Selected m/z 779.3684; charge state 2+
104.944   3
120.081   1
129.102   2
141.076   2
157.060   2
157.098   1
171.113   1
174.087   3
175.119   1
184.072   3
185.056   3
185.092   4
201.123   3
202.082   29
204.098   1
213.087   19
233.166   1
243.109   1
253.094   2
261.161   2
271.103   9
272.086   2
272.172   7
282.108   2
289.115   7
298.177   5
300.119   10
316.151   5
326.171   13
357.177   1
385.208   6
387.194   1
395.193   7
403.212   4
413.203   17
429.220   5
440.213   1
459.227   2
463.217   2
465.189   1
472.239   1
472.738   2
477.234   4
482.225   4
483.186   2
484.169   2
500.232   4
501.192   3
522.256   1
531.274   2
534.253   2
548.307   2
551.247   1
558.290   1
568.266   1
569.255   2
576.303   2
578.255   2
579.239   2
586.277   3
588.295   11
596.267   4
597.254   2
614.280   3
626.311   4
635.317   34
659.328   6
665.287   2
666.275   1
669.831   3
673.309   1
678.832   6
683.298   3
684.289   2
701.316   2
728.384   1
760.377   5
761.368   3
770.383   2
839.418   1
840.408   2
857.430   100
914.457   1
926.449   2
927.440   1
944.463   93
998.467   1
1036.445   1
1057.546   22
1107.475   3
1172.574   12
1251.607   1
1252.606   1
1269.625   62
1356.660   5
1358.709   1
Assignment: NSSPDISPTAGQMPR [confident, 99%]
Modified residues: none
Calculated mass: 1556.7253 Da
Intensity explained: 86%
Protein match: 3-methyl-2-oxobutanoate dehydrogenase (2-methylpropanoyl-transferring) (Celly_2779, F0RB19)
Position in protein: 137-151
Protein's organism: Cellulophaga lytica
Explained peaks: 175.119 = y1, 272.172 = y2, 403.212 = y3, 531.274 = y4, 588.295 = y5, 659.328 = y6, 760.377 = y7, 857.430 = y8, 429.220 = y8^2, 944.463 = y9, 472.738 = y9^2, 1057.546 = y10, 1172.574 = y11, 1269.625 = y12, 635.317 = y12^2, 1356.660 = y13, 678.832 = y13^2, 202.082 = b2, 289.115 = b3, 501.192 = b5, 614.280 = b6, 701.316 = b7, 839.418 = y8-H2O, 840.408 = y8-NH3, 926.449 = y9-H2O, 927.440 = y9-NH3, 1251.607 = y12-H2O, 1252.606 = y12-NH3, 626.311 = y12-H2O^2, 669.831 = y13-H2O^2, 184.072 = b2-H2O, 185.056 = b2-NH3, 271.103 = b3-H2O, 272.086 = b3-NH3, 483.186 = b5-H2O, 484.169 = b5-NH3, 596.267 = b6-H2O, 597.254 = b6-NH3, 683.298 = b7-H2O, 684.289 = b7-NH3, 174.087 = a2, 157.098 = int. SP-CO, 185.092 = int. SP, 201.123 = int. IS, 213.087 = int. PD, 282.108 = int. SPD-H2O, 298.177 = int. ISP, 300.119 = int. SPD, 316.151 = int. DIS, 326.171 = int. PDI, 357.177 = int. SPTA, 413.203 = int. SPDI

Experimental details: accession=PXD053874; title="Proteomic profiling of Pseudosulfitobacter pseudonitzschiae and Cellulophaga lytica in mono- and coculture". Organisms in this study: Cellulophaga lytica and Pseudosulfitobacter pseudonitzschiae. The sample: material: cells from agar colonies; medium: RMAR agar (1.2% agar). The digesting enzyme was trypsin. Tandem mass spectra were obtained on Orbitrap Exploris 480 by means of HCD fragmentation.